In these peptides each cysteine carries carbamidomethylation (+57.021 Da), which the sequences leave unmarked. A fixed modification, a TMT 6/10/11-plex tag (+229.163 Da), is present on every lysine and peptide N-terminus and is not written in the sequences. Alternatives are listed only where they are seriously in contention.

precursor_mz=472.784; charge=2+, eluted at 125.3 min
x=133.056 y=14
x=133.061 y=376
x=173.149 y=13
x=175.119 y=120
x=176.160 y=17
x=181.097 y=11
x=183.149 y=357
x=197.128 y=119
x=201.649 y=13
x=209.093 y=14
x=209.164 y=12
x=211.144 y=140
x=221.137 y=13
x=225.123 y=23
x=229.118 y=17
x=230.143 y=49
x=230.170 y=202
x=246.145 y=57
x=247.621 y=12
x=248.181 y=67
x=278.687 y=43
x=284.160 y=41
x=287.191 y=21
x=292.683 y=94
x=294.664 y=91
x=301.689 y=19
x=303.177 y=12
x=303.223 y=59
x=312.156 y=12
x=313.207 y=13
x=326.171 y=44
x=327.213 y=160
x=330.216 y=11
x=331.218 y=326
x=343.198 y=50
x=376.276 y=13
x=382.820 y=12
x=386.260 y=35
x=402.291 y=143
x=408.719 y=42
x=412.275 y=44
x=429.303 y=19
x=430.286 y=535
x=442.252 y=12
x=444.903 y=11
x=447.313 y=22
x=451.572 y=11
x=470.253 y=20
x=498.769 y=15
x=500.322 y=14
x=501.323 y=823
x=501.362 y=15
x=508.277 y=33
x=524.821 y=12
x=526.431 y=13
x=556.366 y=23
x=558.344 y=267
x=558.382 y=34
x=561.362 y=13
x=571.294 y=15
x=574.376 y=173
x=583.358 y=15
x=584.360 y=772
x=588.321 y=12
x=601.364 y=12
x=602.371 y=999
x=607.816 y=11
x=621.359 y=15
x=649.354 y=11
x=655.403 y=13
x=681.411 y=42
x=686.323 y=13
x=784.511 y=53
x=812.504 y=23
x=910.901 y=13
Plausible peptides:
* TVATPLN (prob. 99%)
Modified residues: only the fixed ones
Formula: C39[13C]4H74N9[15N]O13
Backbone bonds with an ion: 6 of 6
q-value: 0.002
From protein: Eukaryotic translation initiation factor 4H (EIF4H, Q15056)
Protein's organism: Homo sapiens
Measured neutral mass: 943.553 Da
Residues whose order the peaks leave open: none
Annotated peaks: 133.061: y1, 246.145: y2, 343.198: y3, 331.218: b1, 430.286: b2, 501.323: b3, 602.371: b4, 812.504: b6, 229.118: y2-NH3, 326.171: y3-NH3, 412.275: b2-H2O, 584.360: b4-H2O, 681.411: b5-H2O, 303.223: a1, 402.291: a2, 574.376: a4, 784.511: a6, 183.149: internal PL-CO, 211.144: internal PL, 230.170: tag ion

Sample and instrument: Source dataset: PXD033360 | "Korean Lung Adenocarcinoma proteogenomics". The specimen is from Homo sapiens. Experimental condition: material: lung tissue; clinical group: never-smoker lung adenocarcinoma without EGFR or ALK alteration; extract: tryptic peptides, high-pH reversed-phase fraction, global proteome; fraction: 16. Proteolysis was carried out with trypsin. The mass spectrometer used was Q Exactive, with HCD as the fragmentation method.